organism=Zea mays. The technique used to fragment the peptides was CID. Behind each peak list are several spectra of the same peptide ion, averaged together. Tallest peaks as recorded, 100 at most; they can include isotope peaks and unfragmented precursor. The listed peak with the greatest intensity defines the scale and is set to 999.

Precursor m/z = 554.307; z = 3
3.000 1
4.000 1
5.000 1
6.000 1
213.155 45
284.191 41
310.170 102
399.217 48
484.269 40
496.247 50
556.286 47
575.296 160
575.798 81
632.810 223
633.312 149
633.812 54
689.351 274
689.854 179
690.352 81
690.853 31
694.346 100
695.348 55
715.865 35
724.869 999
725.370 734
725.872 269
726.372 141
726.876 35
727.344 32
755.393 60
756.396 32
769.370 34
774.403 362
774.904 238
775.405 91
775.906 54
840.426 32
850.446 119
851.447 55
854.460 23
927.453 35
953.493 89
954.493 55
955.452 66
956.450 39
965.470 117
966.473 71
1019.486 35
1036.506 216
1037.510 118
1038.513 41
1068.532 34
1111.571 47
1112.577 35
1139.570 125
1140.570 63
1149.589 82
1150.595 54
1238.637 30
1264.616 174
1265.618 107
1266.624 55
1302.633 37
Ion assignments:
213.155  b2
284.191  b3
310.170  y2
399.217  internal-VAID
496.247  y3
575.296  y9++
575.798  y9++ isotope
632.810  y10++
633.312  y10++ isotope
633.812  y10++ 2nd isotope
689.351  y11++
689.854  y11++ isotope
690.352  y11++ 2nd isotope
690.853  y11++ 3rd isotope
694.346  y5
695.348  y5 isotope
715.865  y12-H2O++
724.869  y12++
725.370  y12++ isotope
725.872  y12++ 2nd isotope
726.372  y12++ 3rd isotope
774.403  y13++
774.904  y13++ isotope
775.405  y13++ 2nd isotope
775.906  y13++ 3rd isotope
850.446  y6
851.447  y6 isotope
965.470  y7
966.473  y7 isotope
1019.486  y8-NH3
1036.506  y8
1037.510  y8 isotope
1038.513  y8 2nd isotope
1149.589  y9
1150.595  y9 isotope
1264.616  y10
1265.618  y10 isotope
1266.624  y10 2nd isotope
Possible identities: {"IVAIDLADRPTWYK": "very strong"}
Modifications: none | Residues whose order the peaks leave open: P10-T11, Y13-K14